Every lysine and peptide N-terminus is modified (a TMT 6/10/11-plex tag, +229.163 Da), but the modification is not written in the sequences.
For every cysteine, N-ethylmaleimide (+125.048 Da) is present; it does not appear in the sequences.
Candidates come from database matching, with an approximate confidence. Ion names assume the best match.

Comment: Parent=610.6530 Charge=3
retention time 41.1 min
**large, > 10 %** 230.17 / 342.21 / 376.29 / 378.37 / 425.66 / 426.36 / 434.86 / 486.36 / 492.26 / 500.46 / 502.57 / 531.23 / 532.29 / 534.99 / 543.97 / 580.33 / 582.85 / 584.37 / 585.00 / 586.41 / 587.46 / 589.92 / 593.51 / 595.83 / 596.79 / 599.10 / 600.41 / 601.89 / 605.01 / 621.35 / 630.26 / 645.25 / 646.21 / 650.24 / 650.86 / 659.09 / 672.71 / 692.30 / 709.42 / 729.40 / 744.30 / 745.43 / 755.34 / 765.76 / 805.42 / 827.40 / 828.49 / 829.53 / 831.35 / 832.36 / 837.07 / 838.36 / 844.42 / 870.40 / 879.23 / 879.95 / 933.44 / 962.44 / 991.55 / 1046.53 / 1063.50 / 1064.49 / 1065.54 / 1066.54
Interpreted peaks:
| m/z | ion |
|---|---|
| 378.37 | b5 2+ |
| 434.86 | b6 2+ |
| 486.36 | a2 |
| 500.46 | b7 2+ |
| 531.23 | y5 |
| 532.29 | y5 isotope |
| 543.97 | b8 2+ |
| 593.51 | b9 2+ |
| 645.25 | y6 |
| 646.21 | y6 isotope |
| 650.24 | b10 2+ or b4-H2O |
| 659.09 | y13 2+ |
| 744.30 | y7 |
| 755.34 | b5 |
| 831.35 | y8 |
| 832.36 | y8 isotope |
| 962.44 | y9 |
Candidates: {"HFPGSLMSVNPGMAR": 0.99}
Chemical formula: C77[13C]4H129N22[15N]O21S2; Calculated mass: 1828.9279 Da; Backbone bonds with an ion: 7 of 14; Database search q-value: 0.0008; Protein match: Phosphatidylserine decarboxylase proenzyme, mitochondrial (Pisd, Q8BSF4); Position in protein: 276-290; Residues the ladder does not order: H1-F2, P3-S5, P11-R15

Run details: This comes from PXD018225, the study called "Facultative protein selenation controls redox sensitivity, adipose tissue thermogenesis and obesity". Species sampled: Mus musculus. Proteolysis: trypsin. Acquisition details: instrument LTQ Orbitrap Velos, fragmentation CID. Fragment m/z values are accurate only to about 0.5.